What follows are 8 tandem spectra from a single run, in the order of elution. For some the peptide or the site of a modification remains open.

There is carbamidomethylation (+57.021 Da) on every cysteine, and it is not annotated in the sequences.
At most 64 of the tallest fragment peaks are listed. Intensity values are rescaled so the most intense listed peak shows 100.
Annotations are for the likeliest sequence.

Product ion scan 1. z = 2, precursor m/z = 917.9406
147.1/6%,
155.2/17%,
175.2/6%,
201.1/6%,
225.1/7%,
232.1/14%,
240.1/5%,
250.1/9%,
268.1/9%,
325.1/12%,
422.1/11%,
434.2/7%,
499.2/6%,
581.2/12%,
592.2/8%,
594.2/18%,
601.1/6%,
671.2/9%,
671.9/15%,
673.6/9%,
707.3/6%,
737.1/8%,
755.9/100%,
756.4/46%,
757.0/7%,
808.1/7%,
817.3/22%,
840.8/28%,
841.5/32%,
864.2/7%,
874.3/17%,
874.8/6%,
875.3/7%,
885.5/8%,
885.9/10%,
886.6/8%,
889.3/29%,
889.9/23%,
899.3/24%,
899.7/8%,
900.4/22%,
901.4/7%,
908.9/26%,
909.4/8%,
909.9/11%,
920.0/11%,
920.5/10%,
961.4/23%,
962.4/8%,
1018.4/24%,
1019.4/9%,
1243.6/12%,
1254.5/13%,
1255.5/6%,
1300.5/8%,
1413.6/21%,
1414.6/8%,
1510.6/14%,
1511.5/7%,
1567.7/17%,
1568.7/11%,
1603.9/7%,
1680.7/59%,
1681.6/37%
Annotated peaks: y1 (175.2), y2 (232.1), y5 (581.2), y8 (864.2), y9 (961.4), y10 (1018.4), y12 (1243.6), y13 (1300.5), y14 (1413.6), y14++ (707.3), y15 (1510.6), y15++ (755.9), y16 (1567.7), y17 (1680.7), y17++ (840.8), y18++ (889.3), b2 (155.2), b3 (268.1), b4 (325.1), b5 (422.1), b7 (592.2), b9 (817.3), b10 (874.3), b14 (1254.5), b3-H2O (250.1), b8-H2O (671.2), a3 (240.1), precursor-H2O++ (908.9), y9 isotope (962.4), y10 isotope (1019.4), b14 isotope (1255.5), y14 isotope (1414.6), y15 isotope (1511.5), y16 isotope (1568.7), y17 isotope (1681.6)
Candidate sequences:
1. GPP[Oxidation]GPP[Oxidation]GPQGPP[Oxidation]GIGYEGR - 0.75

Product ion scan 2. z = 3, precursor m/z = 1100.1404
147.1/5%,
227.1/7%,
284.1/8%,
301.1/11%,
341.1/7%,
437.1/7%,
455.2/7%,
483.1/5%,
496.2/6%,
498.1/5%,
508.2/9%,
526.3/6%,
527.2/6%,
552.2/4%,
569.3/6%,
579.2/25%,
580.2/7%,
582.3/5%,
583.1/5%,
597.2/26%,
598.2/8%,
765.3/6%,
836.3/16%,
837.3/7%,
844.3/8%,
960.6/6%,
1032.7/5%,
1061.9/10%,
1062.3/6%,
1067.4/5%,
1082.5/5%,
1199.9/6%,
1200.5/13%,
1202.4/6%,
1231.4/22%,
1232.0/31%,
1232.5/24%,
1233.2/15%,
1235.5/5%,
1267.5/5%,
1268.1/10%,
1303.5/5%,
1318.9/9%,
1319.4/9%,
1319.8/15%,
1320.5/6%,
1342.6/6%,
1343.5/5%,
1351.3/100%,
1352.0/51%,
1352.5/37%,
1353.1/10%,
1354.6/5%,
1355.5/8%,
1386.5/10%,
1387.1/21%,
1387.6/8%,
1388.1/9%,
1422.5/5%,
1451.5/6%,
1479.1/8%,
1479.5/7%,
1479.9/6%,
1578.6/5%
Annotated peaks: y1 (147.1), y3 (301.1), y6 (582.3), y8 (844.3), y14 (1578.6), y21++ (1067.4), y24++ (1232.0), y27++ (1351.3), y28++ (1386.5), y31++ (1479.1), y33+++ (1061.9), b4 (341.1), b6 (455.2), b7 (526.3), b8 (597.2), b10 (765.3), b11 (836.3), b15 (1235.5), y3-NH3 (284.1), b6-H2O (437.1), b7-H2O (508.2), b8-H2O (579.2), a7 (498.1), b8-H2O isotope (580.2), b8 isotope (598.2), b11 isotope (837.3)
Candidate sequences:
1. GGPEGGAAPAAPCAAGSGPADTEM[Oxidation]EEVFDHGSPGK at M+1 - 0.90
Calculated mass: 3296.3986 Da
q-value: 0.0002
Protein match: SWI/SNF-related matrix-associated actin-dependent regulator of chromatin subfamily A member 5 (Smarca5, Q91ZW3)
Organism: Mus musculus
Stretches of unproven order: P3-E4, P9-A10, P12-A14, G16-D21, T22-V27, F28-D29, H30-S32, P33-G34

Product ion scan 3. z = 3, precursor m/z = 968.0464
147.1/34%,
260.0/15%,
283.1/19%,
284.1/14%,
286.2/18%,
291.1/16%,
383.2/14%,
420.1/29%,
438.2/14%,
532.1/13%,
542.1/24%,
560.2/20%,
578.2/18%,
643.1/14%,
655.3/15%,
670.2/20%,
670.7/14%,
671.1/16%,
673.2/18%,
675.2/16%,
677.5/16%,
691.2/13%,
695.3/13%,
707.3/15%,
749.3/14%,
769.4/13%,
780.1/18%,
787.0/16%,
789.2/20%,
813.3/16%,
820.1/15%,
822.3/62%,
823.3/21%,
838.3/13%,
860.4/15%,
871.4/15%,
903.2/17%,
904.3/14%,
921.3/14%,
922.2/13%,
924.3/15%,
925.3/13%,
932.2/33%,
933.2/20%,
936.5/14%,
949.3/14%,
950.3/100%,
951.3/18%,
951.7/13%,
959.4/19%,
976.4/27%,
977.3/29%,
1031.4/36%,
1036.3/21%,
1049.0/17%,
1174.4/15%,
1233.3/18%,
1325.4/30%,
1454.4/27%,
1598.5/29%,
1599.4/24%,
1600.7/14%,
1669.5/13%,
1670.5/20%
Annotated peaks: y4 (578.2), y5 (707.3), y7 (921.3), y8 (1036.3), y10 (1325.4), y11 (1454.4), y13 (1598.5), y14 (1669.5), y17++ (976.4), b2 (260.0), b3 (420.1), b6 (675.2), b8 (950.3), y4-H2O (560.2), y7-H2O (903.2), b17-H2O++ (924.3), b7 or y6 (822.3), b19-H2O++ or y18-H2O++ (1031.4), b8 isotope (951.3), y13 isotope (1599.4)
Candidate sequences:
1. CVCPTGFQPNAAGSECEDVDECENR at M+1 - 0.99
Calculated mass: 2900.1106 Da
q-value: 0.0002
Protein match: Latent-transforming growth factor beta-binding protein 4 (Ltbp4, Q8K4G1)
Organism: Mus musculus
Stretches of unproven order: C1-V2, P4-G6, F7-Q8, P9-A11, G13-S14, C16-E17, V19-D20, C22-R25

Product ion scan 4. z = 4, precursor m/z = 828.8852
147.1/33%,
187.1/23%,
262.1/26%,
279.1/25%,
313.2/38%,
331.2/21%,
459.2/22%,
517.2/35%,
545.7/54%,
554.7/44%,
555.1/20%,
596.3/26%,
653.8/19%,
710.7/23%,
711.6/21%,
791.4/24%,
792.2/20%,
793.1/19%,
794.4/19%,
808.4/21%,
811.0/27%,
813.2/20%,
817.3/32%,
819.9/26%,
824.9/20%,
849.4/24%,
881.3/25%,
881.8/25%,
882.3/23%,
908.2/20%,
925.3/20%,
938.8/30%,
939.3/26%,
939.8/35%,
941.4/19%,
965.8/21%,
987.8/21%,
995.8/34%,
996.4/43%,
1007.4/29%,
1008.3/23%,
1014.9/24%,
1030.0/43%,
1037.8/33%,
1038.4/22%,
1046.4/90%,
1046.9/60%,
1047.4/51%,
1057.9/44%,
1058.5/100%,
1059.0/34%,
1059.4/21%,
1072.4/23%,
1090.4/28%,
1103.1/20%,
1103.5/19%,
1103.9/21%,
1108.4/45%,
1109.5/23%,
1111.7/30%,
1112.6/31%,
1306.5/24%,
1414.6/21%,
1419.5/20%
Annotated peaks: y1 (147.1), y3 (331.2), y4 (459.2), y5 (596.3), y8 (925.3), y11 (1306.5), y11++ (653.8), y14++ (817.3), y16++ (881.3), y18++ (996.4), y19++ (1046.4), y20++ (1103.1), b2 (279.1), b8 (908.2), b9 (1007.4), b10 (1108.4), b10++ (554.7), y3-H2O (313.2), b10-H2O (1090.4), y12 or b13-NH3 (1419.5), b9 isotope (1008.3), b10 isotope (1109.5)
Candidate sequences:
1. MM[Oxidation]VDKDGDVTITNDGATILSM[Dioxidation]MDVDHQIAK - 0.50
2. M[Oxidation]MVDKDGDVTITNDGATILSMM[Dioxidation]DVDHQIAK - 0.20
3. M[Oxidation]MVDKDGDVTITNDGATILSM[Dioxidation]MDVDHQIAK - 0.20
The fragments leave the site open.
Protein match: T-complex protein 1 subunit epsilon (Cct5, P80316)
Organism: Mus musculus

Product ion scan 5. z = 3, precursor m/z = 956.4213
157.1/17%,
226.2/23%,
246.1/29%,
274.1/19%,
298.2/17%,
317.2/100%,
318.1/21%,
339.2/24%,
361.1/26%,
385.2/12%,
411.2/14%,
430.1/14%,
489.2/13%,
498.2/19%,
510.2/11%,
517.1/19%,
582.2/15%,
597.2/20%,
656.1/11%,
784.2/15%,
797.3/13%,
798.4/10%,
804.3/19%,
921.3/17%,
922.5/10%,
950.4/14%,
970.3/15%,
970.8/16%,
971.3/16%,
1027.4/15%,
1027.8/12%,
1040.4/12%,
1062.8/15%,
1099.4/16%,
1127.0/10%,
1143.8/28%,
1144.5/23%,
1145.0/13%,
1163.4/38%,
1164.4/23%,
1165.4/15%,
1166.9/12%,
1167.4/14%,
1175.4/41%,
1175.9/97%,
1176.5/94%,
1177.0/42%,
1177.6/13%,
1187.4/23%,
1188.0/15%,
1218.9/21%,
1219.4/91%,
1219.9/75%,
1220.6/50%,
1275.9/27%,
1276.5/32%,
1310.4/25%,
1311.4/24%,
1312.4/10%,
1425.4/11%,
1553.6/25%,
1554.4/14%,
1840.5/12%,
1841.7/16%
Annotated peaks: y7 (804.3), y10 (1163.4), y10++ (582.2), y11 (1310.4), y11++ (656.1), y12 (1425.4), y14 (1553.6), y17 (1840.5), y17++ (921.3), y18++ (970.8), y19++ (1027.4), y20++ (1062.8), y21++ (1127.0), y22++ (1175.9), y22+++ (784.2), y23++ (1219.4), y24++ (1275.9), b2 (157.1), b3 (317.2), b4 (430.1), b5 (517.1), a5 (489.2), precursor-H2O+++ (950.4), y10 isotope (1164.4), y11 isotope (1311.4), y14 isotope (1554.4), y17 isotope (1841.7)
Candidate sequences:
1. GVCISPEAIVTADGADFPM[Oxidation]DSSTGHCR at M+1 - 0.95
Calculated mass: 2865.2368 Da
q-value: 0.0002
Protein match: Secreted frizzled-related protein 3 (Frzb, P97401)
Organism: Mus musculus
Stretches of unproven order: G1-V2, T11-D13, G14-A15, P18-D20, S21-R27

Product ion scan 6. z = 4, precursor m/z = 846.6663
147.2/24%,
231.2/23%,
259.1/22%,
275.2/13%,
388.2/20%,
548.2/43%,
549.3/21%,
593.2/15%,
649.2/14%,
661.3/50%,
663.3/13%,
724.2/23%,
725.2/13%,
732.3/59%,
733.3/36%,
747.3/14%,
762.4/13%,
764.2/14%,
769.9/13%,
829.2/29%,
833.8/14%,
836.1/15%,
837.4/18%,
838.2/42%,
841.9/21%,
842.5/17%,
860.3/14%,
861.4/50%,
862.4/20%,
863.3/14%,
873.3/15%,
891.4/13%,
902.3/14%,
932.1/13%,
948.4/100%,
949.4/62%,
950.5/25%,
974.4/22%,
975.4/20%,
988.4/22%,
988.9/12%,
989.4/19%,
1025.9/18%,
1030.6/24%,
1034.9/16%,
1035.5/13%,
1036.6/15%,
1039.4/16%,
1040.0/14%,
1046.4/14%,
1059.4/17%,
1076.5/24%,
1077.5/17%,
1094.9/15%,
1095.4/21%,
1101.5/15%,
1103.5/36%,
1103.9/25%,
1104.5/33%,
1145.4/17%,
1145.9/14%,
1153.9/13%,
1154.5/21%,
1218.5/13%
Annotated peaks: y1 (147.2), y2 (275.2), y3 (388.2), y4 (548.2), y5 (661.3), y6 (732.3), y7 (861.4), y8 (948.4), y9 (1076.5), b2 (259.1), b16++ (932.1), b17++ (988.4), b19++ (1103.5), b20++ (1153.9), b21++ (1218.5), y9-NH3 (1059.4), b6-H2O (724.2), a2 (231.2), y4 isotope (549.3), y6 isotope (733.3), y7 isotope (862.4), y8 isotope (949.4), y9 isotope (1077.5)
Candidate sequences:
1. EEPKEEPM[Oxidation]ESIPLHLSLTETQSEALCLQK at M+1 - 0.85
2. EEPKEEP[Oxidation]MESIPLHLSLTETQSEALCLQK at M+1 - 0.10
The fragments leave the site open.
Calculated mass: 3381.6320 Da
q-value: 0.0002
Stretches of unproven order: P3-S16, T18-E19

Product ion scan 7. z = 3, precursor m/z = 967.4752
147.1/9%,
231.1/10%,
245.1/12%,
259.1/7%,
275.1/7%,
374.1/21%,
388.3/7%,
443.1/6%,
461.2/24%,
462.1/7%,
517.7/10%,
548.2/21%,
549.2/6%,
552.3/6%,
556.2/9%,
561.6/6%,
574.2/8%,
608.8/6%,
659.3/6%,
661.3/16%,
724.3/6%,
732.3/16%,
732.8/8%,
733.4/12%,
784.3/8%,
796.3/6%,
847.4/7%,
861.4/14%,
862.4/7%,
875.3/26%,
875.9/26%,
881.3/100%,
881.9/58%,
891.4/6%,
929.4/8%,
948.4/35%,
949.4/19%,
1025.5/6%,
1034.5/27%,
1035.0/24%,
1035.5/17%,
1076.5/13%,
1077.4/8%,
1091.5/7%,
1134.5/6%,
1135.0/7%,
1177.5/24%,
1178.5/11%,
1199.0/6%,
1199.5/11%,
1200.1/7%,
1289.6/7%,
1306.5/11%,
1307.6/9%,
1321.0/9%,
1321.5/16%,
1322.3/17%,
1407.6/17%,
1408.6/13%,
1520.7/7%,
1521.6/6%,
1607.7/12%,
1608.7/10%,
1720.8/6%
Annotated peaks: y1 (147.1), y2 (275.1), y3 (388.3), y4 (548.2), y5 (661.3), y6 (732.3), y7 (861.4), y8 (948.4), y9 (1076.5), y10 (1177.5), y11 (1306.5), y12 (1407.6), y13 (1520.7), y14 (1607.7), y15 (1720.8), y18++ (1034.5), y20++ (1134.5), y21++ (1199.5), y23++ (1321.5), y23+++ (881.3), b2 (259.1), y11-NH3 (1289.6), a2 (231.1), y4 isotope (549.2), y7 isotope (862.4), y8 isotope (949.4), y9 isotope (1077.4), y10 isotope (1178.5), y11 isotope (1307.6), y12 isotope (1408.6), y13 isotope (1521.6), y14 isotope (1608.7)
Candidate sequences:
1. EEPM[Oxidation]ESIPLHLSLTETQSEALCLQK at M+1 - 0.95
Calculated mass: 2898.3991 Da
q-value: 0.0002
Stretches of unproven order: P3-M4, S6-I7, P8-H10

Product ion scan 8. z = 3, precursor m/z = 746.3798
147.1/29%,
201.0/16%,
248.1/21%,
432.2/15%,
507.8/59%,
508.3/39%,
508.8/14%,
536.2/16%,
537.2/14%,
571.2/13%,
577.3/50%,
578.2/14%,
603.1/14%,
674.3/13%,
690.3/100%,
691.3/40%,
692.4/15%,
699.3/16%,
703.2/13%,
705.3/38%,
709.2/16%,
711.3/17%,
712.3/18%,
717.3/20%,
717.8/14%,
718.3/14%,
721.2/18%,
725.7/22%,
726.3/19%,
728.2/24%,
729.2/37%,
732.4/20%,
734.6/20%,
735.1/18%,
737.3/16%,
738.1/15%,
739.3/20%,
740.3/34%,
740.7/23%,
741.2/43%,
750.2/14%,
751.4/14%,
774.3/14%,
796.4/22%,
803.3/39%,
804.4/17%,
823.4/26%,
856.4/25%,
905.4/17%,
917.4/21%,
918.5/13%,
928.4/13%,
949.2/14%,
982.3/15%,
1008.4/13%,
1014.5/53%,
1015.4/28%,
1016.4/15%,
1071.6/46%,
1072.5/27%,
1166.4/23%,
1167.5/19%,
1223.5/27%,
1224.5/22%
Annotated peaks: y1 (147.1), y2 (248.1), y5 (577.3), y6 (690.3), y7 (803.3), y8 (917.4), y9 (1014.5), y9++ (507.8), y10 (1071.6), y10++ (536.2), y16++ (823.4), b3 (432.2), b5 (739.3), b6 (796.4), b8 (1008.4), b10 (1166.4), b11 (1223.5), b13++ (717.8), b14++ (774.3), a5 (711.3), precursor-H2O+++ (740.3), y5 isotope (578.2), y6 isotope (691.3), y7 isotope (804.4), y8 isotope (918.5), y9 isotope (1015.4), y10 isotope (1072.5), b10 isotope (1167.5), b11 isotope (1224.5)
Candidate sequences:
1. KIW[Trp->Kynurenin]CFGPDGTGPNILTDITK - 0.85
Calculated mass: 2236.1198 Da
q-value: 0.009
Protein match: Elongation factor 2 (Eef2, P58252)
Organism: Mus musculus
Stretches of unproven order: K1-W3, P7-D8, G9-T10, T16-I18

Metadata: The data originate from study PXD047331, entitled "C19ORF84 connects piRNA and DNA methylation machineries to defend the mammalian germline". The sample was taken from Mus musculus. Peptides were produced with trypsin as the protease. Fragment spectra were generated by HCD and measured on Orbitrap Fusion Lumos. Fragments were measured at unit resolution, so match them within 0.5 m/z.